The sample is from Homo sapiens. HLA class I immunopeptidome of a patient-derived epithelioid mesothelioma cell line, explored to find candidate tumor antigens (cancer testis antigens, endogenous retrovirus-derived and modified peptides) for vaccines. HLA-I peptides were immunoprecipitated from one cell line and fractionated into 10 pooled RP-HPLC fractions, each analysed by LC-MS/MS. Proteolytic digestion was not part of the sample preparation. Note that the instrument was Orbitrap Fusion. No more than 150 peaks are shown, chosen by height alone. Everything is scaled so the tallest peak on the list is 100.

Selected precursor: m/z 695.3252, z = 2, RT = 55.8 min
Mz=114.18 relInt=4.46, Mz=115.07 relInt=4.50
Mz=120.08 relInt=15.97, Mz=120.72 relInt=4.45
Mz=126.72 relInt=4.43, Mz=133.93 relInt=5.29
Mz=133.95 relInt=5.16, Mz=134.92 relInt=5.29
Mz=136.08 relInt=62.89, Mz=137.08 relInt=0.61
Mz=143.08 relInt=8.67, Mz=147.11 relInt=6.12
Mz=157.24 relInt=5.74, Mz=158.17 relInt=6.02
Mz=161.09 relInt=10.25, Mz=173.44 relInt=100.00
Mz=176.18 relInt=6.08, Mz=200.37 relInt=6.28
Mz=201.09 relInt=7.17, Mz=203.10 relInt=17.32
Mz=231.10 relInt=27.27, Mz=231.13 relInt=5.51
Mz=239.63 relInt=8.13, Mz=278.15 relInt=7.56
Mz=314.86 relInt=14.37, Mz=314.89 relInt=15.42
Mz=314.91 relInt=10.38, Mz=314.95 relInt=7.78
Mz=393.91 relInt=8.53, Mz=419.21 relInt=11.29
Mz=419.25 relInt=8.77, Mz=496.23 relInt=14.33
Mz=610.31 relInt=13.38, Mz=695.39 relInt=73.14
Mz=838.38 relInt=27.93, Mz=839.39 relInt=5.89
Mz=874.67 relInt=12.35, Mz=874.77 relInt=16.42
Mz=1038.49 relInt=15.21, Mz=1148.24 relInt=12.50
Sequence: STYTVNDLSMMK - probable, 90%
Modified residues: none
Bonds covered: 5 of 11
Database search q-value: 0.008
From protein: Carnosine N-methyltransferase (CARNMT1, Q8N4J0)
Location: 384-395
Species: Homo sapiens
Ion assignments: 147.11 (y(1)), 278.15 (y(2)), 496.23 (y(4)), 838.38 (y(7)), 1038.49 (y(9)), 161.09 (a(2)), 136.08 (Imm-Y), 137.08 (Imm-Y isotope), 839.39 (y(7) isotope)